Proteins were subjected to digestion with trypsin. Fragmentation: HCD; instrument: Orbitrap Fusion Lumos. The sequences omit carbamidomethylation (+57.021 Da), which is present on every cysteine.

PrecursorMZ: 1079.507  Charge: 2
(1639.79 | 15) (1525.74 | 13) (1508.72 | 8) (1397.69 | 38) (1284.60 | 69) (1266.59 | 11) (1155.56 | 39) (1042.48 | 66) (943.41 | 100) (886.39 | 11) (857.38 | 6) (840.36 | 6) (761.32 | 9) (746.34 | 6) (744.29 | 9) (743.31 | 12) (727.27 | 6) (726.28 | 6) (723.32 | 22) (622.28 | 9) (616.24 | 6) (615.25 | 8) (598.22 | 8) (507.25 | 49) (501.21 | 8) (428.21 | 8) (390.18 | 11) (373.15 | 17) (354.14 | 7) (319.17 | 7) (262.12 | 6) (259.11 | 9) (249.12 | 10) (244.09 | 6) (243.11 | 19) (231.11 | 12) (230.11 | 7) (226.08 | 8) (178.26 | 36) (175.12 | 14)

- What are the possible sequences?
  EFNQNQIEIVGYTDSTGSR
ID confidence: 99%

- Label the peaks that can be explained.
  - 175.12: y1
- 243.11: int. NQ
- 249.12: a2
- 259.11: b2-H2O
- 262.12: int. FN
- 319.17: y3
- 373.15: b3-H2O
- 390.18: int. FNQ
- 501.21: b4-H2O
- 507.25: y5
- 615.25: b5-H2O
- 616.24: b5-NH3
- 622.28: y6
- 723.32: y7
- 743.31: b6-H2O
- 744.29: b6-NH3
- 761.32: b6
- 857.38: b7-NH3
- 886.39: y8
- 943.41: y9
- 1042.48: y10
- 1155.56: y11
- 1266.59: y12-H2O
- 1284.60: y12
- 1397.69: y13
- 1508.72: y14-NH3
- 1525.74: y14
- 1639.79: y15